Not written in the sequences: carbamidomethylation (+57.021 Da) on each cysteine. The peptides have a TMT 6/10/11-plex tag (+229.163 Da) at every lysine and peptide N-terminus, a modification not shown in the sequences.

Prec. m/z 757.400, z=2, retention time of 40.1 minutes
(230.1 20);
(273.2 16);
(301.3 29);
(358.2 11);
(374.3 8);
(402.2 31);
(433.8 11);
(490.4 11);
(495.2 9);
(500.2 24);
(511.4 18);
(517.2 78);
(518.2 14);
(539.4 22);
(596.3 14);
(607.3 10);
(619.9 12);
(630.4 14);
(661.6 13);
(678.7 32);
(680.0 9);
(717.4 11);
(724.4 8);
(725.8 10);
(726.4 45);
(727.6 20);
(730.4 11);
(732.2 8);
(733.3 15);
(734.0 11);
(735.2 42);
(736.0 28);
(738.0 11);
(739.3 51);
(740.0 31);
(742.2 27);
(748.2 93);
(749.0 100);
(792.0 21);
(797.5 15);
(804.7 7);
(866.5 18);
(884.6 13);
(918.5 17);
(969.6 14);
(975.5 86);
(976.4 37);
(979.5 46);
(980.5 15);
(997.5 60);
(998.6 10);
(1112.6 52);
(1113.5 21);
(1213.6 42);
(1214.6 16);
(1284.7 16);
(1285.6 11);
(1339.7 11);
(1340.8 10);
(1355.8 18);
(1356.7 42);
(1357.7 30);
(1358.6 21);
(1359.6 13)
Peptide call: ATHGSNSLPSSAR
Estimated confidence: firm
Modifications: only the fixed ones; Formula: C59[13C]4H105N20[15N]O22; Calculated monoisotopic mass: 1512.7848 Da; Matched intensity: 51%; Cleavages seen: 8 of 12; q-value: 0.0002; Precursor neutral mass: 1512.785 Da
Ion assignments: {"a1": 273.2, "b1": 301.3, "a2": 374.3, "b2": 402.2, "y5-NH3": 500.2, "a3": 511.4, "y5": 517.2, "y5 isotope": 518.2, "b3": 539.4, "b4": 596.3, "y12++": 607.3, "y6": 630.4, "y7": 717.4, "precursor-H2O++": 748.2, "b6": 797.5, "y9": 918.5, "y10": 975.5, "y10 isotope": 976.4, "b8-H2O": 979.5, "b8": 997.5, "b8 isotope": 998.6, "y11": 1112.6, "y11 isotope": 1113.5, "y12": 1213.6, "y12 isotope": 1214.6, "b12": 1339.7, "b12 isotope": 1340.8}

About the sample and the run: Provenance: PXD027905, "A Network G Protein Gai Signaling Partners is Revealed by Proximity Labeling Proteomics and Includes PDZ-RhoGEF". This one is from Homo sapiens. Proteolysis: trypsin. Fragment spectra were generated by CID and measured on Orbitrap Fusion. Fragment tolerance: 0.5 m/z.